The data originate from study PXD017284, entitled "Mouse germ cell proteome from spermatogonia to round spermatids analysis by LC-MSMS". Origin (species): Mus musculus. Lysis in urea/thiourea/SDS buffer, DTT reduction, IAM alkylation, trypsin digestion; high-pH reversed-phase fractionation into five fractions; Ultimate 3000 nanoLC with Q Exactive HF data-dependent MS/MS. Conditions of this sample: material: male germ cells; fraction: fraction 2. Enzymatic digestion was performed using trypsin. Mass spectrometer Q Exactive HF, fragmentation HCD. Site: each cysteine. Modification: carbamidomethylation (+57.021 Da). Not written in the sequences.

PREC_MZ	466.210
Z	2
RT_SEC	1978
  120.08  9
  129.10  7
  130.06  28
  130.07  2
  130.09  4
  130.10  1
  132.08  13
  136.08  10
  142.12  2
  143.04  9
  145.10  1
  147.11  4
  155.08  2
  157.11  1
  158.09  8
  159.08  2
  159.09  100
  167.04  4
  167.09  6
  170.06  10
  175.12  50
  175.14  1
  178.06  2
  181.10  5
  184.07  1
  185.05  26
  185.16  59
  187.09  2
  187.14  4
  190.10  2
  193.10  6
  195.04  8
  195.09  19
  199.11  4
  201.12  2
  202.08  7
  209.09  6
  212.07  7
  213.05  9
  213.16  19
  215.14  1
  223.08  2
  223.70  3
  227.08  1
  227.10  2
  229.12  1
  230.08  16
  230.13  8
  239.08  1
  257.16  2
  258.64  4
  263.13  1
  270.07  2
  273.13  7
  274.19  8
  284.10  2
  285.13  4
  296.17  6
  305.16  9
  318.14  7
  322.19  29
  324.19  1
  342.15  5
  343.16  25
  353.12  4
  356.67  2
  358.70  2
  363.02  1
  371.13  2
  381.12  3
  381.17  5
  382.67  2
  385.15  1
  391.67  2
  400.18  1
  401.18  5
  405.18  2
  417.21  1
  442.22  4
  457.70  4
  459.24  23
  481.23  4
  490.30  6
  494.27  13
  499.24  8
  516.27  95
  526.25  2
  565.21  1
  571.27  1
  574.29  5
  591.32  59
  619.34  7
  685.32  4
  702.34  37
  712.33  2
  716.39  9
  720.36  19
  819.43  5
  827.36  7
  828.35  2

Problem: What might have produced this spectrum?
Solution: DNWGHFR
Conf.: 0.99
Other contenders: none in contention

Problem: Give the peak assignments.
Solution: y1 +R (175.12), y2 +F (322.19), y3 +H (459.24), y4 +G (516.27), y4^2+ (258.64), y5 +W (702.34), b2 +DN (230.08), y1-H2O (157.11), y1-NH3 (158.09), y2-NH3 (305.16), y3-NH3 (442.22), y4-NH3 (499.24), y5-NH3 (685.32), y5-NH3^2+ (343.16), y6-NH3^2+ (400.18), b2-H2O (212.07), b2-NH3 (213.05), a2 (202.08), precursor-NH3^2+ (457.70), internal GH-CO (167.09), internal GH (195.09), internal HF (285.13), internal GHF (342.15), internal WGH (381.17), immonium F (120.08), immonium W (159.09)

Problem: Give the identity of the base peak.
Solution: The identity of the m/z 159.09 peak is immonium W: the immonium ion of tryptophan.

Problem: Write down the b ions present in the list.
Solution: b2.

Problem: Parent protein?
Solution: Tyrosyl-DNA phosphodiesterase 1 (Tdp1, Q8BJ37), residues 369 to 375.